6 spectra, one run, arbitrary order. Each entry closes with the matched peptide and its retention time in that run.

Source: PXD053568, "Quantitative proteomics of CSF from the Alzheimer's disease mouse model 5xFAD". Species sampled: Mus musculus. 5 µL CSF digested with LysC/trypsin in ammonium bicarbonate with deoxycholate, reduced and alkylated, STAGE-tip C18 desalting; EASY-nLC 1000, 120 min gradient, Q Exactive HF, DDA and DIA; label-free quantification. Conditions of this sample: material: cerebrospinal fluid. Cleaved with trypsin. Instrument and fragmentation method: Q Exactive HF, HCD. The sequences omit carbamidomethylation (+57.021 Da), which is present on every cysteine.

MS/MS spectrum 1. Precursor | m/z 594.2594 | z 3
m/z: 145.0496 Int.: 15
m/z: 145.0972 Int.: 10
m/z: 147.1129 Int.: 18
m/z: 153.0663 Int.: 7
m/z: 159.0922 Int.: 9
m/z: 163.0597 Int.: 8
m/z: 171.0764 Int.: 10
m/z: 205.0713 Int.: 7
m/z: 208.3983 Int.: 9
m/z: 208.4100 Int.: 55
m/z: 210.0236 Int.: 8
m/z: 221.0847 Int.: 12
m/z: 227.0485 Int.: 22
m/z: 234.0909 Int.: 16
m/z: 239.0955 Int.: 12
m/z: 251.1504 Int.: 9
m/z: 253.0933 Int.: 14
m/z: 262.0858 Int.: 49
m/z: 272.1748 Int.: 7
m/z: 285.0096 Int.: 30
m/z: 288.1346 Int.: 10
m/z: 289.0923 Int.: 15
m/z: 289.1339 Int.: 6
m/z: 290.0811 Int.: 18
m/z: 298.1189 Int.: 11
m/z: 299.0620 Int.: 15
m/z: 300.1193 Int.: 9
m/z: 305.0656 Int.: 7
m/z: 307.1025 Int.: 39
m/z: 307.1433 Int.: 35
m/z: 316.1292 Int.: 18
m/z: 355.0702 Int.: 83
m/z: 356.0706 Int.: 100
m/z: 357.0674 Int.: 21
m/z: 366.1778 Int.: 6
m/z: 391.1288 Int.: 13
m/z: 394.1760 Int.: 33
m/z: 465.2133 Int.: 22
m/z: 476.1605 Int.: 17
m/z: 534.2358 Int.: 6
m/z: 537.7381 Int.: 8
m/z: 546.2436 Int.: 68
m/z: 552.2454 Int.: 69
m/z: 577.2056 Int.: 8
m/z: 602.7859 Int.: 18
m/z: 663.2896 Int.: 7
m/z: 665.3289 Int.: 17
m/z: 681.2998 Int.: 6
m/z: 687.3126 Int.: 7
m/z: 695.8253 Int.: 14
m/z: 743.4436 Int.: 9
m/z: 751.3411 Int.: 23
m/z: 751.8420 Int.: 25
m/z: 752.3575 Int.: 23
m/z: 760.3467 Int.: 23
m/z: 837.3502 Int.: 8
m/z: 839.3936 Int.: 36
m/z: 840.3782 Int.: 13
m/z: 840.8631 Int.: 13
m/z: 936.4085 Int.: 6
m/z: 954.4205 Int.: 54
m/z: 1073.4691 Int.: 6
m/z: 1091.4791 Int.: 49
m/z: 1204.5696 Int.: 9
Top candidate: TCEWIHDSSLSASCK
ID confidence: 99%
Also possible: none
Fragment assignments: 147.1129 -> y1 | 159.0922 -> immonium W | 234.0909 -> a2 | 251.1504 -> internal IH | 253.0933 -> internal HD | 262.0858 -> b2 | 288.1346 -> internal EW-CO | 289.1339 -> y2-H2O | 290.0811 -> internal CE | 298.1189 -> internal EW-H2O | 307.1433 -> y2 | 316.1292 -> internal EW | 366.1778 -> internal IHD | 391.1288 -> b3 | 394.1760 -> y3 | 465.2133 -> y4 | 476.1605 -> internal CEW | 534.2358 -> y5-H2O | 546.2436 -> y10^2 | 552.2454 -> y5 | 577.2056 -> b4 | 602.7859 -> y11^2 | 665.3289 -> y6 | 687.3126 -> y12-NH3^2 | 695.8253 -> y12^2 | 751.3411 -> y13-H2O^2 | 751.8420 -> y13-H2O^2 iso1 | 752.3575 -> y7 | 760.3467 -> y13^2 | 839.3936 -> y8 | 936.4085 -> y9-H2O | 954.4205 -> y9 | 1073.4691 -> y10-H2O | 1091.4791 -> y10 | 1204.5696 -> y11
Elution time: 50.9 minutes

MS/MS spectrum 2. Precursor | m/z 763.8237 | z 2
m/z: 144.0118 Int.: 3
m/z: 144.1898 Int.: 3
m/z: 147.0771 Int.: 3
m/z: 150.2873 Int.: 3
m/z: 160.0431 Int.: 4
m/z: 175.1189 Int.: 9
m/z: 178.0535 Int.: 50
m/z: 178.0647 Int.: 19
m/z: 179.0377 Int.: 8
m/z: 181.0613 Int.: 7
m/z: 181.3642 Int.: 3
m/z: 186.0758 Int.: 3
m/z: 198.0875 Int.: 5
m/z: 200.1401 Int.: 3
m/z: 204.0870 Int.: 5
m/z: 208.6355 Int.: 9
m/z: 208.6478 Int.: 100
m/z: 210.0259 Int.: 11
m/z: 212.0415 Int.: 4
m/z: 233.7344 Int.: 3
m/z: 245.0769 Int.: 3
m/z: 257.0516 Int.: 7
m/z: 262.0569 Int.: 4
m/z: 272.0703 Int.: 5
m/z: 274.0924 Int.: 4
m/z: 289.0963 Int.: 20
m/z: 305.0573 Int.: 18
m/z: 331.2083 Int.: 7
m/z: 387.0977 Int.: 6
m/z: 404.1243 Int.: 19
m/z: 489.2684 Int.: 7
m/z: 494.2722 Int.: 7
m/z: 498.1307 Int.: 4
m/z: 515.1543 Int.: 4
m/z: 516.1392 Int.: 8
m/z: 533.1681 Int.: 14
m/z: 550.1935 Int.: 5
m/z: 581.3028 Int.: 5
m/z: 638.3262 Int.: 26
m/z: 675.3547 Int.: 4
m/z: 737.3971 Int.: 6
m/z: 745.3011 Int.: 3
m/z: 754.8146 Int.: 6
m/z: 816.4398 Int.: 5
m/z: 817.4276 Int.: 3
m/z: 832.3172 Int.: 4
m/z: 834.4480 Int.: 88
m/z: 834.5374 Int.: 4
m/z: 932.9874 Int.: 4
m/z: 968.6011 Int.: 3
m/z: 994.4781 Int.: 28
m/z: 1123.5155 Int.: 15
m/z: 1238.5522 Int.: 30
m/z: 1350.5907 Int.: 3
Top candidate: CQDECPVGSYGVR
ID confidence: 99%
Also possible: none
Fragment assignments: 175.1189 -> y1 | 245.0769 -> internal DE | 272.0703 -> b2-NH3 | 289.0963 -> b2 | 331.2083 -> y3 | 387.0977 -> b3-NH3 | 404.1243 -> b3 | 494.2722 -> y4 | 515.1543 -> b4-H2O | 516.1392 -> b4-NH3 | 533.1681 -> b4 | 581.3028 -> y5 | 638.3262 -> y6 | 737.3971 -> y7 | 754.8146 -> precursor-H2O^2 | 816.4398 -> y8-H2O | 817.4276 -> y8-NH3 | 834.4480 -> y8 | 994.4781 -> y9 | 1123.5155 -> y10 | 1238.5522 -> y11
Elution time: 41.5 minutes

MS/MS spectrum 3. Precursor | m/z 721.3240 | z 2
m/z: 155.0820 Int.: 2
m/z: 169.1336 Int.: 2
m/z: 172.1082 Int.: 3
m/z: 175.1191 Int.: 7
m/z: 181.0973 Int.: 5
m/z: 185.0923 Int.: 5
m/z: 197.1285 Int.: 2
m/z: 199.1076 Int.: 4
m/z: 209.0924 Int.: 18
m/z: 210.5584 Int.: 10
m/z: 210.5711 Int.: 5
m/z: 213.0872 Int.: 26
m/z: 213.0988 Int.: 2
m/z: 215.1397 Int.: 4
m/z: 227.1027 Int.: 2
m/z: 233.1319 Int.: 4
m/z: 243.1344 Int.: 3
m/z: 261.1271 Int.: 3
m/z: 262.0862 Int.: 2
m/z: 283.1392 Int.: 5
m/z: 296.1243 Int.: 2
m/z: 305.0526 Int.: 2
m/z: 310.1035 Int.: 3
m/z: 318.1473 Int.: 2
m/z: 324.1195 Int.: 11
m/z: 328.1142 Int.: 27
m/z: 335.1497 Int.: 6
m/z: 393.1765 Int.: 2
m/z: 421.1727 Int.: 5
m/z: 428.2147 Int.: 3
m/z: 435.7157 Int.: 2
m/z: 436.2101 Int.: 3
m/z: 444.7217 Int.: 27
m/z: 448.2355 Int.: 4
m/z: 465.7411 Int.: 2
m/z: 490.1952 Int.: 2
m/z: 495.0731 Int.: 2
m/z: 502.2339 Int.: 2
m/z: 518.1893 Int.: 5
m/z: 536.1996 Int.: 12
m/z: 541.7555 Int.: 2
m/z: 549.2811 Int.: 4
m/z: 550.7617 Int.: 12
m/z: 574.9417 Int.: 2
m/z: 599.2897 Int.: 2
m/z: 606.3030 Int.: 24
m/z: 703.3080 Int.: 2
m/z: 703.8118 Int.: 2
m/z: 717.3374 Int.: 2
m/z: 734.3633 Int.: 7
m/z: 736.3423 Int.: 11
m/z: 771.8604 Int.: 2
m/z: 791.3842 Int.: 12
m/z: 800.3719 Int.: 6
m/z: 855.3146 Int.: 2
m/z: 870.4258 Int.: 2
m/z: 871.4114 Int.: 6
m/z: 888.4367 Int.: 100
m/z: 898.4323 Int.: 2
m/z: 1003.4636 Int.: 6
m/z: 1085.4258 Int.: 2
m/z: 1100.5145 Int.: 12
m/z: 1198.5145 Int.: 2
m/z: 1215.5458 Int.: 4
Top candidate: EPDPDPGQGTLCR
ID confidence: 99%
Also possible: none
Fragment assignments: 155.0820 -> internal PG | 175.1191 -> y1 | 185.0923 -> internal PD-CO | 197.1285 -> internal TL-H2O | 199.1076 -> a2 | 209.0924 -> b2-H2O | 213.0872 -> internal PD | 215.1397 -> internal TL | 227.1027 -> b2 | 283.1392 -> internal PGQ | 324.1195 -> b3-H2O | 328.1142 -> internal DPD | 335.1497 -> y2 | 421.1727 -> b4-H2O | 435.7157 -> y8-H2O^2 | 436.2101 -> y8-NH3^2 | 444.7217 -> y8^2 | 448.2355 -> y3 | 502.2339 -> y9^2 | 536.1996 -> b5-H2O | 541.7555 -> y10-H2O^2 | 549.2811 -> y4 | 550.7617 -> y10^2 | 606.3030 -> y5 | 717.3374 -> y6-NH3 | 734.3633 -> y6 | 791.3842 -> y7 | 870.4258 -> y8-H2O | 871.4114 -> y8-NH3 | 888.4367 -> y8 | 1003.4636 -> y9 | 1100.5145 -> y10 | 1198.5145 -> y11-NH3 | 1215.5458 -> y11
Elution time: 36.4 minutes

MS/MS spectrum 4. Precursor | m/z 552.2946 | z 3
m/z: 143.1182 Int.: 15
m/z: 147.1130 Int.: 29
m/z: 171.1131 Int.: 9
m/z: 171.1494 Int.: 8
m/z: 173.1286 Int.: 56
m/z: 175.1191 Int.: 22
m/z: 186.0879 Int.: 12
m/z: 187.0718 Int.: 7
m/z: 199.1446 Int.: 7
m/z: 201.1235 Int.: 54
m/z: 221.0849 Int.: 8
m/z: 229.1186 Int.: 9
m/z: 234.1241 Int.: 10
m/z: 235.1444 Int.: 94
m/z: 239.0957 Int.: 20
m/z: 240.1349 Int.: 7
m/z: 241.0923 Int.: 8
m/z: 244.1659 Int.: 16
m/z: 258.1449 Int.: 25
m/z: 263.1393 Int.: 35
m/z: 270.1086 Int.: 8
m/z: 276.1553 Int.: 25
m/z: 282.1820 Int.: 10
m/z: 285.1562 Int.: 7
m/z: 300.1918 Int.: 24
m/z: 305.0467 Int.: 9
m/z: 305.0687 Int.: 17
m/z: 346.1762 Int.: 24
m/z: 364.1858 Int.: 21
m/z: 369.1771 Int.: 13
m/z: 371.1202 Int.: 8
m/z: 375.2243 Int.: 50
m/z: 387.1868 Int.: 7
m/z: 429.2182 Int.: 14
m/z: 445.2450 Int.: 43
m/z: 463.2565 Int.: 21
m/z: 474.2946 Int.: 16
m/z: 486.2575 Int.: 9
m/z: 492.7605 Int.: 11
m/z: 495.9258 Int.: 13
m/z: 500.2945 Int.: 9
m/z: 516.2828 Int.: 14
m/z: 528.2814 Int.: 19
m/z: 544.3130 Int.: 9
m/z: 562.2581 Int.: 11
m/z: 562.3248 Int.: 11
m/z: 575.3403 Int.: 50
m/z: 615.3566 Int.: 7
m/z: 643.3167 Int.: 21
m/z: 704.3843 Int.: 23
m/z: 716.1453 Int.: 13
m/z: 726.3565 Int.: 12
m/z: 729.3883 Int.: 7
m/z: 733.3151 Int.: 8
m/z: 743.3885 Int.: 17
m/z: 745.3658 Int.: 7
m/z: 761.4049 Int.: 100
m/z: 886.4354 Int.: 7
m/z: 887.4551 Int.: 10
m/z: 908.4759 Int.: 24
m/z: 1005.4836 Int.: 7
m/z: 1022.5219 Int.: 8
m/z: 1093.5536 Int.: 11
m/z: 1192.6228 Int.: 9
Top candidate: YVTVVANFGETVVEK
ID confidence: 99%
Also possible: none
Fragment assignments: 143.1182 -> internal VA-CO | 147.1130 -> y1 | 171.1131 -> internal VA | 171.1494 -> internal VV-CO | 173.1286 -> internal VT-CO | 186.0879 -> internal AN | 187.0718 -> internal GE | 199.1446 -> internal VV | 201.1235 -> internal VT | 229.1186 -> internal VE | 235.1444 -> a2 | 258.1449 -> y2-H2O | 263.1393 -> b2 | 276.1553 -> y2 | 282.1820 -> internal VTV-H2O | 285.1562 -> internal VAN | 300.1918 -> internal VTV | 346.1762 -> b3-H2O | 364.1858 -> b3 | 375.2243 -> y3 | 387.1868 -> internal GETV | 445.2450 -> b4-H2O | 463.2565 -> b4 | 474.2946 -> y4 | 544.3130 -> b5-H2O | 562.3248 -> b5 | 575.3403 -> y5 | 615.3566 -> b6-H2O | 704.3843 -> y6 | 729.3883 -> b7-H2O | 743.3885 -> y7-H2O | 761.4049 -> y7 | 908.4759 -> y8 | 1005.4836 -> y9-NH3 | 1022.5219 -> y9 | 1093.5536 -> y10 | 1192.6228 -> y11
Elution time: 83.7 minutes

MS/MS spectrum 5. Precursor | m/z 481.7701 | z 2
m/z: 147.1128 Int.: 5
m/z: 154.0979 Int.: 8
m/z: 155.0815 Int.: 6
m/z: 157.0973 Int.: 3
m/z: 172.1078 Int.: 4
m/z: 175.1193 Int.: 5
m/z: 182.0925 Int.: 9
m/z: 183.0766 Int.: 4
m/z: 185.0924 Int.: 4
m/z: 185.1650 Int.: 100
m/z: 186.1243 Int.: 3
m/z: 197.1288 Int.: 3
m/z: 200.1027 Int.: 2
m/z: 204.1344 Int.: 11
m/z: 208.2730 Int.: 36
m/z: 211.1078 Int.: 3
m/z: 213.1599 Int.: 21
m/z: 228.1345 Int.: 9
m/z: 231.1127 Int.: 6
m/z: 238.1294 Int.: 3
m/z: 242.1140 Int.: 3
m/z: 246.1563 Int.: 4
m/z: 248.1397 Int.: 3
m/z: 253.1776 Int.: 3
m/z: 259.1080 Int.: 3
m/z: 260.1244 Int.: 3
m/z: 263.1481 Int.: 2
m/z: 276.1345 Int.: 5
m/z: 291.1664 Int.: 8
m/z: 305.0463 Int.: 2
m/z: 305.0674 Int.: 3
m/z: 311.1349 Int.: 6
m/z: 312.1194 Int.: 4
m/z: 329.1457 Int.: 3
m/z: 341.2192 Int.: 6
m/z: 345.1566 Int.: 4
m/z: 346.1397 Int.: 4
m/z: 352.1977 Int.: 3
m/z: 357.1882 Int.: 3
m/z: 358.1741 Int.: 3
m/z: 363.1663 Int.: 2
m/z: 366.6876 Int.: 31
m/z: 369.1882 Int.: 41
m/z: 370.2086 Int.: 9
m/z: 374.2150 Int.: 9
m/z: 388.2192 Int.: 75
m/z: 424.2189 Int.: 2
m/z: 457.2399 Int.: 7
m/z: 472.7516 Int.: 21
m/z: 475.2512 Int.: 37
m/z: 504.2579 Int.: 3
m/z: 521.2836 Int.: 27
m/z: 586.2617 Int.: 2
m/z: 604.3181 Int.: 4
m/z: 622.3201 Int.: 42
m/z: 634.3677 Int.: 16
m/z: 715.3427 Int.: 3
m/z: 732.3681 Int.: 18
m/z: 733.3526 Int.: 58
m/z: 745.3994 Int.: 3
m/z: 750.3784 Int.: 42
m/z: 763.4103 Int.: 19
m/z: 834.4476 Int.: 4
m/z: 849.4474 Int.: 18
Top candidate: IVQFSPSGK
ID confidence: 99%
Also possible: none
Fragment assignments: 147.1128 -> y1 | 157.0973 -> internal SP-CO | 185.0924 -> internal SP | 185.1650 -> a2 | 186.1243 -> y2-H2O | 204.1344 -> y2 | 213.1599 -> b2 | 228.1345 -> internal VQ | 238.1294 -> y5^2 | 242.1140 -> internal PSG | 248.1397 -> internal QF-CO | 276.1345 -> internal QF | 291.1664 -> y3 | 329.1457 -> internal SPSG | 341.2192 -> b3 | 345.1566 -> internal QFS-H2O | 363.1663 -> internal QFS | 366.6876 -> y7-H2O^2 | 370.2086 -> y4-H2O | 388.2192 -> y4 | 457.2399 -> y5-H2O | 475.2512 -> y5 | 622.3201 -> y6 | 732.3681 -> y7-H2O | 733.3526 -> y7-NH3 | 750.3784 -> y7 | 849.4474 -> y8
Elution time: 41.7 minutes

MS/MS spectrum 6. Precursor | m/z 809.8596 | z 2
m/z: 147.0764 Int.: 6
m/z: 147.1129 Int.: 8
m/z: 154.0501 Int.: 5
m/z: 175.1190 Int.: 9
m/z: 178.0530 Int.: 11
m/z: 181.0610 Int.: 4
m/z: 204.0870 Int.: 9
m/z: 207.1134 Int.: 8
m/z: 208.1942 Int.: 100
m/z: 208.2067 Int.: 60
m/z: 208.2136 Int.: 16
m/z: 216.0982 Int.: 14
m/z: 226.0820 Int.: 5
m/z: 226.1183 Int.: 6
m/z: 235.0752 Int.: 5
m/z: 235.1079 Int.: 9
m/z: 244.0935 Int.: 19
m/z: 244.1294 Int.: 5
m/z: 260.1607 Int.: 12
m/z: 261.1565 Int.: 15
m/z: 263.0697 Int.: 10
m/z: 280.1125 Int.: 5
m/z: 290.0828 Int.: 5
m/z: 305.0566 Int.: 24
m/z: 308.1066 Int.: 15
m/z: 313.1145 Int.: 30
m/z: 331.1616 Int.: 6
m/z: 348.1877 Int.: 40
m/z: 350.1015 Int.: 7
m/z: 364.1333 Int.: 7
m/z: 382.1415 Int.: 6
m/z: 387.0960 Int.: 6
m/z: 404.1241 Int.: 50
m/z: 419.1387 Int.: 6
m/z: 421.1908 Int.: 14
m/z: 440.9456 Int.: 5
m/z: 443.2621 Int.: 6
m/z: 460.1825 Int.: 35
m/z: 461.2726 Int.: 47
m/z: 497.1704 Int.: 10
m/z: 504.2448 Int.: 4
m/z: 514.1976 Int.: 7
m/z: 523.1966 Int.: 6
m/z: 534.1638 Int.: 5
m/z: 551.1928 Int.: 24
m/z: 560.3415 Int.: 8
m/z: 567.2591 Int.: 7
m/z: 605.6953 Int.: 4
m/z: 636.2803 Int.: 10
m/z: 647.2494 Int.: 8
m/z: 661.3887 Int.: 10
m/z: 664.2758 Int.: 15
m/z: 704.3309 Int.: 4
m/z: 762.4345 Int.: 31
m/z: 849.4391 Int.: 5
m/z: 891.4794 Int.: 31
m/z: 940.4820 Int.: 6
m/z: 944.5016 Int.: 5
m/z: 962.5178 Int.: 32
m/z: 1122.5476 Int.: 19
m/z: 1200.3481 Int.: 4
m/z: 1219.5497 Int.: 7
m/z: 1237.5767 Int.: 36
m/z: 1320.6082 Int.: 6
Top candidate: FSM(ox)DCAETTVLSNK
ID confidence: 99%
Also possible: none
Fragment assignments: 147.1129 -> y1 | 207.1134 -> a2 | 235.1079 -> b2 | 244.1294 -> y2-NH3 | 261.1565 -> y2 | 331.1616 -> y3-NH3 | 348.1877 -> y3 | 350.1015 -> internal SM(ox)D | 364.1333 -> b3-H2O | 382.1415 -> b3 | 443.2621 -> y4-H2O | 461.2726 -> y4 | 497.1704 -> b4 | 560.3415 -> y5 | 661.3887 -> y6 | 762.4345 -> y7 | 891.4794 -> y8 | 944.5016 -> y9-H2O | 962.5178 -> y9 | 1122.5476 -> y10 | 1237.5767 -> y11 | 1320.6082 -> y12-CH4SO
Elution time: 51.3 minutes